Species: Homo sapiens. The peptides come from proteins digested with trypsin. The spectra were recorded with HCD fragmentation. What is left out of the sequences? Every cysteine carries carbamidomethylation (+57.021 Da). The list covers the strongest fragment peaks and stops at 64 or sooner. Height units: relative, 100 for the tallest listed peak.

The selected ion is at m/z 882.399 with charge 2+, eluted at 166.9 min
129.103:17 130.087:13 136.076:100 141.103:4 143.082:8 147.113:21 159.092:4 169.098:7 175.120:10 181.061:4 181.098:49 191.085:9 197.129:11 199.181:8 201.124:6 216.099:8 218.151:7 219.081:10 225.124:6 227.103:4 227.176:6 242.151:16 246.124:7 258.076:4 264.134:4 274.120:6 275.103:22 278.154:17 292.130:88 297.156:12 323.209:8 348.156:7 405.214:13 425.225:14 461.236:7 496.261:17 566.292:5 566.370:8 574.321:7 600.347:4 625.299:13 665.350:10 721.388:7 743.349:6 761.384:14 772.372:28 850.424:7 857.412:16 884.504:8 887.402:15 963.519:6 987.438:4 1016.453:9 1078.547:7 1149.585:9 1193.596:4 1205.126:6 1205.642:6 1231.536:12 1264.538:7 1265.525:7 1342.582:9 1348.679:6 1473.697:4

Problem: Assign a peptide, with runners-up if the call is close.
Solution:
#1 YQLQSQEN[Deamidated]FEAFMK: 99%

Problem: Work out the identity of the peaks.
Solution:
- y1-H2O, 129.103
- y1-NH3, 130.087
- Y immonium, 136.076
- y1, 147.113
- internal QS, 216.099
- internal QL, 242.151
- a2, 264.134
- b2-H2O, 274.120
- b2-NH3, 275.103
- y2, 278.154
- b2, 292.130
- internal FEA, 348.156
- b3, 405.214
- y3, 425.225
- y4, 496.261
- y5, 625.299
- y6, 772.372
- y7, 887.402
- y8, 1016.453
- y10, 1231.536

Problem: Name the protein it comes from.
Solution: Fatty acid-binding protein, liver (FABP1, P07148), residues 7 to 20.